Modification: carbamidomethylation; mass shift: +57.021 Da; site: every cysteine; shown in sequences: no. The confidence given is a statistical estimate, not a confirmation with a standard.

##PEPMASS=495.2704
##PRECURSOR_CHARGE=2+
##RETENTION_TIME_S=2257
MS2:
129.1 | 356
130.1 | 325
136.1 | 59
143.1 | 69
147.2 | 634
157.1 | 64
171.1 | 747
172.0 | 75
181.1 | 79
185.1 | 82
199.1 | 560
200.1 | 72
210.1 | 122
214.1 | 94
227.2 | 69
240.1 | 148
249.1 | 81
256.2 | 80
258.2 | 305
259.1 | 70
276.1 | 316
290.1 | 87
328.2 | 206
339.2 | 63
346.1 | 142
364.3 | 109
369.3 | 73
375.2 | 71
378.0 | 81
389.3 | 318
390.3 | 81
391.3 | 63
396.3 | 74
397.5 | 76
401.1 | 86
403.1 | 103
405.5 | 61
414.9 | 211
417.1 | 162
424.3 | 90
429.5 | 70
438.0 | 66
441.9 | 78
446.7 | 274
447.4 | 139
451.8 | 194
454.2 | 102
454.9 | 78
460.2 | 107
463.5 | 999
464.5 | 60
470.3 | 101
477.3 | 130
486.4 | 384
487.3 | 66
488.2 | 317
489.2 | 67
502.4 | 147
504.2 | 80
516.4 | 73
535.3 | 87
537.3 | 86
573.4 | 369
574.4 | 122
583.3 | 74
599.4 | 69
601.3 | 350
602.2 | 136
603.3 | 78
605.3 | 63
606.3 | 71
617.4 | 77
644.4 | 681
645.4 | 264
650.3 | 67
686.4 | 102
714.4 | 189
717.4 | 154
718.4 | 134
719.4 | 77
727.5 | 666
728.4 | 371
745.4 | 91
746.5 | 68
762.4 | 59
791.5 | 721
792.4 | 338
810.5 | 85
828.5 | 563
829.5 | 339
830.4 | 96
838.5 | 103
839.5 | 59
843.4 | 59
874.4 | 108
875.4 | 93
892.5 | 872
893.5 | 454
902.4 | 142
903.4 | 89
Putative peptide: PTM[Oxidation]AALLEK
Estimated confidence: very high
Elemental formula: C43H76N10O14S
Calculated monoisotopic mass: 988.5263 Da
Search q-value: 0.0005
Protein: Leucine-rich repeat-containing protein 7 (LRRC7, Q96NW7)
Position in protein: 1222-1230
Order not fixed by the main ion series: none
Interpreted peaks: y8 = 892.5; a2 = 171.1; y7 = 791.5; y6 = 644.4; y1 = 147.2; b2 = 199.1; y8 isotope = 893.5; parent-H2O^2+ = 486.4; y5 = 573.4; y1-H2O = 129.1; b6 = 601.3; y7 isotope = 792.4; y3 = 389.3; b5 = 488.2; y2 = 276.1; y6 isotope = 645.4; b3-H2O = 328.2; b7 = 714.4; b4 = 417.1; y4 = 502.4; b3 = 346.1; b6 isotope = 602.2; y5 isotope = 574.4; a7 = 686.4; b5-H2O = 470.3; y3 isotope = 390.3; b2-H2O = 181.1; b6-H2O = 583.3; y7^2+ = 396.3; b5 isotope = 489.2; b8 = 843.4

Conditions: The biological material was derived from Homo sapiens. Recorded for this sample: strain: HEK293T; material: cells; treatment: biotin; extract: streptavidin pull-down of biotinylated proteins. Proteins were subjected to digestion with trypsin. Fragmentation was carried out by HCD, with Orbitrap Fusion as the instrument. The fragment scans are low resolution (about ±0.5 m/z).